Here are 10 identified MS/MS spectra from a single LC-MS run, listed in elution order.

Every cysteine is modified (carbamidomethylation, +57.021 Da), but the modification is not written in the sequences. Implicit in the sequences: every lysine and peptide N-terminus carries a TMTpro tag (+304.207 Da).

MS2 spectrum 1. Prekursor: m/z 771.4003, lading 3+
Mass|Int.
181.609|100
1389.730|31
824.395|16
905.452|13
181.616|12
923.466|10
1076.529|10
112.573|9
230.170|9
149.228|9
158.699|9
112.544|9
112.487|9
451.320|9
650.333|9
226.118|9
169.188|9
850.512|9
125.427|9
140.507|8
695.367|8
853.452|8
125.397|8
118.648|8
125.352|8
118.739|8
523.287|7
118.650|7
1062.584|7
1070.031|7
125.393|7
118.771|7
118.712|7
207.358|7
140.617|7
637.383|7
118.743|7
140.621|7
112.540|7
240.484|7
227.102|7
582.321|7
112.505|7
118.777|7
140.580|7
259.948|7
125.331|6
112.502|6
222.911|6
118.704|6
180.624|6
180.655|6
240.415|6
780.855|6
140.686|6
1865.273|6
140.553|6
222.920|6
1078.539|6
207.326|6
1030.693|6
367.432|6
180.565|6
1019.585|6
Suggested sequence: TEDSSVPETPDNERK
Probability correct: 0.99
Formula: C84[13C]14H160N22[15N]4O37
Precursor mass error: +0.1 ppm
Interpreted peaks: 451.320 y1 | 523.287 y6-NH3 2+ | 582.321 y7 2+ | 650.333 b3 | 695.367 y9 2+ | 824.395 b5 | 850.512 y4 | 905.452 b6-H2O | 923.466 b6 | 1062.584 y6 | 1389.730 y9

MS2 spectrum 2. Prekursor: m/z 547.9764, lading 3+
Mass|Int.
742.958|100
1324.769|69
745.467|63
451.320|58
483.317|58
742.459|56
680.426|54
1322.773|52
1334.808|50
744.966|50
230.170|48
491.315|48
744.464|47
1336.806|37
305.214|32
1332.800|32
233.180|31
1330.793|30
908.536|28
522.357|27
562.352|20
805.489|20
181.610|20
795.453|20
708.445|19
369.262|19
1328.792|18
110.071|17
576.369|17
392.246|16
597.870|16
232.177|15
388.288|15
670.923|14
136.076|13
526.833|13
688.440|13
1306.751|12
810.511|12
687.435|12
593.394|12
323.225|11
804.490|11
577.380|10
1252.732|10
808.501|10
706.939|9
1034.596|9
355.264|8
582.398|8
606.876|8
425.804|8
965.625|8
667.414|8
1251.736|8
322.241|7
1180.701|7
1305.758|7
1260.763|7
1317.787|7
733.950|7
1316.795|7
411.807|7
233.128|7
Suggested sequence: SVPVCESQK
Probability correct: 0.90
Formula: C58[13C]14H122N14[15N]4O22S
Precursor mass error: +1.3 ppm
Interpreted peaks: 305.214 cleaved tag | 392.246 b1 | 451.320 y1 | 491.315 b2 | 562.352 y2-NH3 | 687.435 b4 | 795.453 y4

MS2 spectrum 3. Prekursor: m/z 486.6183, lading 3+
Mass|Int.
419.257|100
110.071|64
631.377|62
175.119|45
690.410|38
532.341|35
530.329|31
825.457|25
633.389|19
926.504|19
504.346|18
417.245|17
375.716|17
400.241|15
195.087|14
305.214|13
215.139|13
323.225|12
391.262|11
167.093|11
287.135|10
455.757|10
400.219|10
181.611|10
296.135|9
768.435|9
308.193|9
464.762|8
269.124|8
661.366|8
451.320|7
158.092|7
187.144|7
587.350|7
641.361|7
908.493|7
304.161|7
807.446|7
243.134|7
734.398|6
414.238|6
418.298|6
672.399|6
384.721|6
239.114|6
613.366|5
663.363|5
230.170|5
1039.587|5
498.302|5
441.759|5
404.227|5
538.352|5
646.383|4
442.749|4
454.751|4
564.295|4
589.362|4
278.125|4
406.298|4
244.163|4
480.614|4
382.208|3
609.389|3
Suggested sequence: NITGHTLLER
Probability correct: 0.99
Formula: C57[13C]7H109N17[15N]2O19
Precursor mass error: +0.6 ppm
Interpreted peaks: 110.071 imm. H | 158.092 y1-NH3 | 167.093 int. GH-CO | 175.119 y1 | 187.144 int. IT-CO | 195.087 int. GH | 215.139 int. IT | 239.114 int. HT | 243.134 int. LE | 278.125 int. TGH-H2O | 287.135 y2-NH3 | 296.135 int. TGH | 304.161 y2 | 305.214 cleaved tag | 375.716 y6-H2O 2+ | 384.721 y6 2+ | 391.262 a1 | 400.219 y3-NH3 | 404.227 y7-H2O 2+ | 414.238 b5 2+ | 417.245 y3 | 419.257 b1 | 454.751 y8-H2O 2+ | 455.757 b6-H2O 2+ | 464.762 b6 2+ | 480.614 p-H2O 3+ | 504.346 a2 | 530.329 y4 | 532.341 b2 | 613.366 y5-H2O | 631.377 y5 | 633.389 b3 | 672.399 b4-H2O | 690.410 b4 | 768.435 y6 | 807.446 y7-H2O | 825.457 y7 | 908.493 y8-H2O | 926.504 y8 | 1039.587 y9

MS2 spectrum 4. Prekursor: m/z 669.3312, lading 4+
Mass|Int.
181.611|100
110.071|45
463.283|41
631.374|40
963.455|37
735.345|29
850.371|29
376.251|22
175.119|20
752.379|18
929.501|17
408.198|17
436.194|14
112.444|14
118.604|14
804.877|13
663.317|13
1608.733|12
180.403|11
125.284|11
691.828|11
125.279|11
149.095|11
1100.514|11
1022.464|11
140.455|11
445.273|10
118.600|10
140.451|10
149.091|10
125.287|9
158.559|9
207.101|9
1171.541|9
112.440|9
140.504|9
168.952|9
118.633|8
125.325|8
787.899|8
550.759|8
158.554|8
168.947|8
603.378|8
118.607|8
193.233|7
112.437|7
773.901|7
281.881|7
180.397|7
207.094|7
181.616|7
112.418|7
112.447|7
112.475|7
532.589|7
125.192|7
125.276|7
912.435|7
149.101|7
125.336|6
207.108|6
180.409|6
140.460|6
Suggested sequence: ASPAPGSGHPEGPGAHLDMNSLDR
Probability correct: 0.99
Formula: C106[13C]7H177N33[15N]2O38S
Precursor mass error: +2.5 ppm
Interpreted peaks: 110.071 imm. H | 175.119 y1 | 376.251 b1 | 436.194 int. PGSGH | 445.273 b2-H2O | 463.283 b2 | 550.759 y9 2+ | 603.378 a4 | 631.374 b4 | 663.317 y12 2+ | 691.828 y13 2+ | 735.345 y6 | 752.379 b14 2+ | 787.899 b15 2+ | 804.877 y15 2+ | 850.371 y7 | 929.501 b8 | 963.455 y8 | 1022.464 y20 2+ | 1100.514 y9 | 1171.541 y10 | 1608.733 y15

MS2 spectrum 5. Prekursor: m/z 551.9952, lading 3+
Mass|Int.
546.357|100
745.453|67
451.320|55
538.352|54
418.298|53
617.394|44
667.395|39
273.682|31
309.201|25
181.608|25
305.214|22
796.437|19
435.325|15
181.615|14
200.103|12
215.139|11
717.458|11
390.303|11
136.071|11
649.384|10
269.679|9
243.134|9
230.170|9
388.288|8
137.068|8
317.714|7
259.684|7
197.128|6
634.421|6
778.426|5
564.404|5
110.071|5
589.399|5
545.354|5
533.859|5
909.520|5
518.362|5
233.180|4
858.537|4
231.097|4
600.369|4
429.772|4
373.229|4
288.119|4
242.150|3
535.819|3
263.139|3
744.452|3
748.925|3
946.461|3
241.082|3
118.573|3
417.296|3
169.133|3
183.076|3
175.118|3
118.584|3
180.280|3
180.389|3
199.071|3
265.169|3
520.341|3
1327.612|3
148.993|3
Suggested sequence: LQAQLEESK
Probability correct: 0.99
Formula: C60[13C]14H126N14[15N]4O23
Precursor mass error: +2.6 ppm
Interpreted peaks: 200.103 int. QA | 215.139 int. LE-CO | 242.150 int. QL | 243.134 int. LE | 269.679 y2 2+ | 305.214 cleaved tag | 390.303 a1 | 418.298 b1 | 451.320 y1 | 518.362 a2 | 520.341 y2-H2O | 538.352 y2 | 546.357 b2 | 589.399 a3 | 600.369 b3-NH3 | 617.394 b3 | 649.384 y3-H2O | 667.395 y3 | 717.458 a4 | 745.453 b4 | 778.426 y4-H2O | 796.437 y4 | 858.537 b5 | 909.520 y5

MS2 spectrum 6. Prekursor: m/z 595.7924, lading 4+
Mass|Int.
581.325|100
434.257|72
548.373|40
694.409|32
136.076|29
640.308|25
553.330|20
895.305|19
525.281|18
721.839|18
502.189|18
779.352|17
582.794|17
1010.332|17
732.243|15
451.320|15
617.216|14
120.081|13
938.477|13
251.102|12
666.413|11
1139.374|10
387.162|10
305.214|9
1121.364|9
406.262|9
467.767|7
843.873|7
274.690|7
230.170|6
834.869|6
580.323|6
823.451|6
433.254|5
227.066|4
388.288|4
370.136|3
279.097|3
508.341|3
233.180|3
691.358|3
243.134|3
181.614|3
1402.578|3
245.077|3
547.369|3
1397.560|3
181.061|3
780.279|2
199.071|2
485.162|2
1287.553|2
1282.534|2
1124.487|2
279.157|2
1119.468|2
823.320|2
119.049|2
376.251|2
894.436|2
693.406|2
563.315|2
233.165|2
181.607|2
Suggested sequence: EFLEDYDDDRDDPK
Probability correct: 0.99
Formula: C91[13C]14H156N20[15N]4O38
Precursor mass error: +1.7 ppm
Interpreted peaks: 120.081 imm. F | 136.076 imm. Y | 227.066 int. ED-H2O | 243.134 int. LE | 245.077 int. ED | 251.102 int. DY-CO | 274.690 y2 2+ | 279.097 int. DY | 305.214 cleaved tag | 387.162 int. DDR | 406.262 a1 | 434.257 b1 | 451.320 y1 | 467.767 y5 2+ | 502.189 int. DDDR | 525.281 y6 2+ | 548.373 y2 | 553.330 a2 | 563.315 b2-H2O | 581.325 b2 | 582.794 y7 2+ | 640.308 y8 2+ | 666.413 a3 | 694.409 b3 | 721.839 y9 2+ | 779.352 y10 2+ | 823.451 b4 | 834.869 y11-H2O 2+ | 843.873 y11 2+ | 938.477 b5

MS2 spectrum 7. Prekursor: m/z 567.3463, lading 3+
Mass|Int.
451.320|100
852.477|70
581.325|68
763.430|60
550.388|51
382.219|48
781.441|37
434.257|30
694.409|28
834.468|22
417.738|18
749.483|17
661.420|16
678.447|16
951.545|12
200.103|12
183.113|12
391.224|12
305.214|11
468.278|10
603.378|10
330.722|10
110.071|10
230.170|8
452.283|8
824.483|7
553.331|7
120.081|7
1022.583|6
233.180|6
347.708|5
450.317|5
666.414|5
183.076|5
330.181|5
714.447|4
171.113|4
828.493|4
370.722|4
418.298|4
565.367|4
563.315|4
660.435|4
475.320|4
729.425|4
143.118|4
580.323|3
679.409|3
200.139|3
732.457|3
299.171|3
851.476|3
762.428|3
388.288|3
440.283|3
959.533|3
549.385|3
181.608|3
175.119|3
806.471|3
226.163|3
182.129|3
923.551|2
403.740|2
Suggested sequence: EFISAVAQVK
Probability correct: 0.99
Formula: C66[13C]14H132N14[15N]4O21
Precursor mass error: +0.3 ppm
Interpreted peaks: 120.081 imm. F | 143.118 int. AV-CO | 171.113 int. AV | 200.103 int. AQ | 226.163 y1 2+ | 299.171 int. VAQ | 305.214 cleaved tag | 434.257 b1 | 451.320 y1 | 550.388 y2 | 553.331 a2 | 563.315 b2-H2O | 581.325 b2 | 660.435 y3-H2O | 661.420 y3-NH3 | 666.414 a3 | 678.447 y3 | 694.409 b3 | 732.457 y4-NH3 | 749.483 y4 | 763.430 b4-H2O | 781.441 b4 | 824.483 a5 | 834.468 b5-H2O | 852.477 b5 | 923.551 a6 | 951.545 b6 | 1022.583 b7

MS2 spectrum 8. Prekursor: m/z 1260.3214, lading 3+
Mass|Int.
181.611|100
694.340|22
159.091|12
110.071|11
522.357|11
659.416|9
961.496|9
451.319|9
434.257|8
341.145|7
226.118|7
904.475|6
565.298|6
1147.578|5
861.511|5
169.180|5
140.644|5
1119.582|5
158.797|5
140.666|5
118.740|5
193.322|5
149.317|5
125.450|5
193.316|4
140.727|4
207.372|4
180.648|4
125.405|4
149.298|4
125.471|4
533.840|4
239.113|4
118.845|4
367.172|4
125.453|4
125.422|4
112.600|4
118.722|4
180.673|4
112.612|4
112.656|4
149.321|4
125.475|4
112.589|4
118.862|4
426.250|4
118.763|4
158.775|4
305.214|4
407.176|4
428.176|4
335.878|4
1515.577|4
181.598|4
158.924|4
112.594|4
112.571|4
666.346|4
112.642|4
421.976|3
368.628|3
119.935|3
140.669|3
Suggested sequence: EMEPLGWIHTQPNESPQLSPQDVTTHAK
Probability correct: 0.90
Formula: C154[13C]14H262N40[15N]4O52S
Precursor mass error: +3.8 ppm
Interpreted peaks: 110.071 imm. H | 159.091 imm. W | 305.214 cleaved tag | 341.145 int. PNE | 367.172 int. HTQ | 428.176 int. PNES | 434.257 b1 | 451.319 y1 | 522.357 y2 | 565.298 b2 | 659.416 y3 | 666.346 a3 | 694.340 b3 | 861.511 y5 | 904.475 b5 | 961.496 b6 | 1119.582 a7 | 1147.578 b7

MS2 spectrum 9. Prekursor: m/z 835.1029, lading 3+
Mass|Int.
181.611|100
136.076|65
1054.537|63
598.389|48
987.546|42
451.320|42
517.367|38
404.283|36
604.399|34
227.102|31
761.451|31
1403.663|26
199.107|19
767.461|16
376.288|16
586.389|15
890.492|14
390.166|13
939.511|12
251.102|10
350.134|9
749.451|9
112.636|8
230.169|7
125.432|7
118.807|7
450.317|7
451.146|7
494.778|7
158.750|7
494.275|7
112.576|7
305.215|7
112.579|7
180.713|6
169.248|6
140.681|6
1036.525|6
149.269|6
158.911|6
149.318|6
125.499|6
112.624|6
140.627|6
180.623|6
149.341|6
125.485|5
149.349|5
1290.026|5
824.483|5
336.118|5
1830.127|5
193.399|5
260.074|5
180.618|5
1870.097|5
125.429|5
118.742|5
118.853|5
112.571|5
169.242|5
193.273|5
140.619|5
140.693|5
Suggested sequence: VISYGDDYADLPEYFK
Probability correct: 0.99
Formula: C105[13C]14H173N19[15N]4O35
Precursor mass error: +2.1 ppm
Interpreted peaks: 136.076 imm. Y | 199.107 int. PE-CO | 227.102 int. PE | 251.102 int. SY | 305.215 cleaved tag | 336.118 int. YGD | 350.134 int. DYA | 376.288 a1 | 390.166 int. PEY | 404.283 b1 | 451.146 int. YGDD | 451.320 y1 | 494.275 y5 2+ | 494.778 y5 2+ iso1 | 517.367 b2 | 586.389 b3-H2O | 598.389 y2 | 604.399 b3 | 749.451 b4-H2O | 761.451 y3 | 767.461 b4 | 824.483 b5 | 890.492 y4 | 939.511 b6 | 987.546 y5 | 1036.525 b7-H2O | 1054.537 b7 | 1403.663 b10

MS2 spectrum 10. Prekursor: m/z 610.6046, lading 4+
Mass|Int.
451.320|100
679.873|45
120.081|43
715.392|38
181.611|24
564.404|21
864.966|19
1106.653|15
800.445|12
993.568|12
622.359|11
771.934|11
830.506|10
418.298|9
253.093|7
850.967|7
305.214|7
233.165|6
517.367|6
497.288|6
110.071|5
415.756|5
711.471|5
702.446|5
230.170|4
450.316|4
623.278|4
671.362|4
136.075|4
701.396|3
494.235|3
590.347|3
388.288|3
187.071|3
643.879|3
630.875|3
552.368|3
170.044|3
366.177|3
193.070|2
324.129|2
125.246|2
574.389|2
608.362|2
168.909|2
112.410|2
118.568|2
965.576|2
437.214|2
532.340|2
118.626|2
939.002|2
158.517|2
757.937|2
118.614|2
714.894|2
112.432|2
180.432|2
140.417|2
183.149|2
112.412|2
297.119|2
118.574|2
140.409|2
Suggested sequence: LVGQQYLHDALGEFIK
Probability correct: 0.99
Formula: C101[13C]14H181N23[15N]4O30
Precursor mass error: +3.0 ppm
Interpreted peaks: 110.071 imm. H | 120.081 imm. F | 136.075 imm. Y | 187.071 int. DA | 253.093 int. HD | 305.214 cleaved tag | 324.129 int. HDA | 366.177 int. LHD | 418.298 b1 | 437.214 int. LHDA | 451.320 y1 | 517.367 b2 | 564.404 y2 | 574.389 b3 | 622.359 b8 2+ | 671.362 b9-NH3 2+ | 679.873 b9 2+ | 702.446 b4 | 711.471 y3 | 715.392 b10 2+ | 771.934 b11 2+ | 800.445 b12 2+ | 830.506 b5 | 864.966 b13 2+ | 965.576 a6 | 993.568 b6 | 1106.653 b7

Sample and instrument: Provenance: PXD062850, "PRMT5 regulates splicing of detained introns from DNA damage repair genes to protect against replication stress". Species of origin: Homo sapiens. The sample: material: Merkel cell carcinoma cells. Proteins were subjected to digestion with trypsin. Tandem mass spectra were obtained on Orbitrap Eclipse by means of HCD fragmentation.